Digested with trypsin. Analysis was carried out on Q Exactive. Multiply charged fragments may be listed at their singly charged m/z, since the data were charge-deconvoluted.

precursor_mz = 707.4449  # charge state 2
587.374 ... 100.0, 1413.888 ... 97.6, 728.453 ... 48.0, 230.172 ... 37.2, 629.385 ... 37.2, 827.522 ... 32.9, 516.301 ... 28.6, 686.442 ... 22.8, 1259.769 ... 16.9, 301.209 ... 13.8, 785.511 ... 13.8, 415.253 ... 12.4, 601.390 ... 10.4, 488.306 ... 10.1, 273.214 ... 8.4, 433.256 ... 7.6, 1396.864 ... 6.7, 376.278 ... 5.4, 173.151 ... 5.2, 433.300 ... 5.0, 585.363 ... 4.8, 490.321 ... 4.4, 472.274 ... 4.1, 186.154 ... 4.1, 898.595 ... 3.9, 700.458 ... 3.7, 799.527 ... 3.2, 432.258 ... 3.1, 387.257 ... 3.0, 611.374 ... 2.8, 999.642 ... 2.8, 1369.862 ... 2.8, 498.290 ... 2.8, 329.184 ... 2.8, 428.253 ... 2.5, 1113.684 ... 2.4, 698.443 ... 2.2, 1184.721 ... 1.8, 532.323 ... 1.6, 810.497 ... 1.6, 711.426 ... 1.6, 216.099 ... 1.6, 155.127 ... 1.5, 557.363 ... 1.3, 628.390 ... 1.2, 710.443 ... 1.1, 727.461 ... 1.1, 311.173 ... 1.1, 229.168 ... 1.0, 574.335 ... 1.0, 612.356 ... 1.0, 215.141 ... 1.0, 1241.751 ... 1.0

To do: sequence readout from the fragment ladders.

The precursor at m/z 707.4449, charge 2+, has a neutral mass of 1412.875 Da.

Start at 19.018 (water plus a proton) and follow the y series from the C-terminus:
y1 376.278: +357.260 = K(+229.16)
y2 433.300: +57.022 = G
y3 490.321: +57.021 = G
y4 587.374: +97.053 = P
y5 686.442: +99.068 = V
y6 785.511: +99.069 = V
y7 898.595: +113.084 = L/I
y8 999.642: +101.047 = T
y9 1113.684: +114.042 = N
Delta mass, final y ion to intact peptide (MH+): 300.20 = A with the terminal +229.16

b series, read from the N-terminus, beginning at a proton (1.007):
b1 301.209: +300.202 = A with the terminal +229.16
b2 415.253: +114.044 = N
b3 516.301: +101.048 = T
b4 629.385: +113.084 = L/I
b5 728.453: +99.068 = V
b6 827.522: +99.069 = V

The peptide [TMT6plex]-ANTIVVPGGK[TMT6plex] is the match, with a theoretical mass of 1412.876 Da. The mass differences alone cannot distinguish L from I.

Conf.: 99%
Ion assignments:
- 215.14: internal TI
- 216.10: internal NT
- 230.17: cleaved tag
- 273.21: a(1)
- 301.21: b(1)
- 311.17: internal VPGG
- 329.18: internal NTI
- 376.28: y(1)
- 387.26: a(2)
- 415.25: b(2)
- 428.25: internal NTIV
- 433.30: y(2)
- 488.31: a(3)
- 490.32: y(3)
- 498.29: b(3)-H2O
- 516.30: b(3)
- 587.37: y(4)
- 601.39: a(4)
- 611.37: b(4)-H2O
- 612.36: b(4)-NH3
- 629.39: b(4)
- 686.44: y(5)
- 698.44: prec-H2O++
- 700.46: a(5)
- 710.44: b(5)-H2O
- 711.43: b(5)-NH3
- 728.45: b(5)
- 785.51: y(6)
- 799.53: a(6)
- 810.50: b(6)-NH3
- 827.52: b(6)
- 898.60: y(7)
- 999.64: y(8)
- 1113.68: y(9)
- 1413.89: prec